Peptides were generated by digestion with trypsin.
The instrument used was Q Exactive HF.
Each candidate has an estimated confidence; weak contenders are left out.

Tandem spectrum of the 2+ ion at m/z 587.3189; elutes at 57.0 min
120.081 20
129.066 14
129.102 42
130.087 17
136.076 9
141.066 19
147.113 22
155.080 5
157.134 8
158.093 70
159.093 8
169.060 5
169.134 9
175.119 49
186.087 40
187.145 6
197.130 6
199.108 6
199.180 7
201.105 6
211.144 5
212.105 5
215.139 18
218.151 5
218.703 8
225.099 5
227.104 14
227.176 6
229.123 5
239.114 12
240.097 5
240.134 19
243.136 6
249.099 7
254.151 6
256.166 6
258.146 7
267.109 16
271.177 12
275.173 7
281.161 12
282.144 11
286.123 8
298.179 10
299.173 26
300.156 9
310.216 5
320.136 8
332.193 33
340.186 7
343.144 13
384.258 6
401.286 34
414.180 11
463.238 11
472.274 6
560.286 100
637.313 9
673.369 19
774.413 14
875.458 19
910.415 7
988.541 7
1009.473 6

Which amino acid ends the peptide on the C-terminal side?
It is lysine (K).

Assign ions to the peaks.
y1 +K at 147.113; y2 +A at 218.151; y3 +G at 275.173; y4 +G at 332.193; y5 +M at 463.238; y6 +P at 560.286; y7 +L at 673.369; y8 +T at 774.413; y9 +T at 875.458; y10 +L at 988.541; b2 +NA at 186.087; b3 +L at 299.173; y1-H2O at 129.102; y1-NH3 at 130.087; y3-NH3 at 258.146; b2-NH3 at 169.060; b3-H2O at 281.161; b3-NH3 at 282.144; a2 at 158.093; a3 at 271.177; int. GA at 129.066; int. LT-CO at 187.145; int. LT-H2O at 197.130; int. LP at 211.144; int. LT at 215.139; int. PMG at 286.123; int. PMGG at 343.144; int. PMGGA at 414.180

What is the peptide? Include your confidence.
NALTTLPMGGAK
Estimated confidence: near certain

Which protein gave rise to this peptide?
Glutamate dehydrogenase (gdhA, B4F018, Proteus mirabilis), residues 117 to 128.

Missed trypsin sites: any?
Missed sites: 0.